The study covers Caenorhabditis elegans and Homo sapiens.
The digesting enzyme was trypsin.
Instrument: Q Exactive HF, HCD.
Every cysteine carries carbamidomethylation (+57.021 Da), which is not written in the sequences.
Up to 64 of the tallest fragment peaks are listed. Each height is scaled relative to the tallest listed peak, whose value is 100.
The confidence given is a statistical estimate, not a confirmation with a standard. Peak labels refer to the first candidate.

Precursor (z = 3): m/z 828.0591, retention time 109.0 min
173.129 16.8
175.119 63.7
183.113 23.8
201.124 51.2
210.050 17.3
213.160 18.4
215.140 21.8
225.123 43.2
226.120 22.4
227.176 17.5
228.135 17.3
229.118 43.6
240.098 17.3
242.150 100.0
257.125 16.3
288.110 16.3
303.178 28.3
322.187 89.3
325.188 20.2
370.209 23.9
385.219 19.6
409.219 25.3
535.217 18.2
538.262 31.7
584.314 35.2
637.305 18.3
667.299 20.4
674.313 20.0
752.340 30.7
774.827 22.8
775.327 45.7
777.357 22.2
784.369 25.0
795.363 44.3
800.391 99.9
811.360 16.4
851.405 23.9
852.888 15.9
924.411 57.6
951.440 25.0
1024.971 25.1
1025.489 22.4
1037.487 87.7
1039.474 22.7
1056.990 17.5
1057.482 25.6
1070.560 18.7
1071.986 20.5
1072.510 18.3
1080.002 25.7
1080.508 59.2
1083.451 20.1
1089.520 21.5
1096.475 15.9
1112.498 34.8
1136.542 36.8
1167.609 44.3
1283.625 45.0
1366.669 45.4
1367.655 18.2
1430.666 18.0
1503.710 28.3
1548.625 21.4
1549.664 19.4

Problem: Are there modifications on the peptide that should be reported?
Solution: Reportable modification: yes; oxidation on M9.

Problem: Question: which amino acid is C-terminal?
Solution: Arginine, written R.

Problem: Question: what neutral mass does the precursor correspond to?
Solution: M = (m/z − 1.00728) × 3 = 2481.155 Da.

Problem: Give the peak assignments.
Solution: 175.119 [y1 +R], 409.219 [y3 +YA], 538.262 [y4 +E], 667.299 [y5 +E], 795.363 [y6 +Q], 924.411 [y7 +E], 1037.487 [y8 +L], 1283.625 [y10 +FV], 1430.666 [y11 +M(ox)], 784.369 [y12(2+) +H], 852.888 [y13(2+) +H], 1056.990 [y16(2+) +FFN], 242.150 [b2 +LQ], 370.209 [b3 +Q], 777.357 [y6-H2O], 1366.669 [y11-CH4SO], 1112.498 [y17-NH3(2+)], 225.123 [b2-NH3]

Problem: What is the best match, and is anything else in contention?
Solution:
1) LQQFFNHHM(ox)FVLEQEEYAR (0.99)

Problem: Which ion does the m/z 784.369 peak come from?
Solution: The annotation at m/z 784.369 is y12(2+), which stands for the last 12 residues (HMFVLEQEEYAR), charge 2+.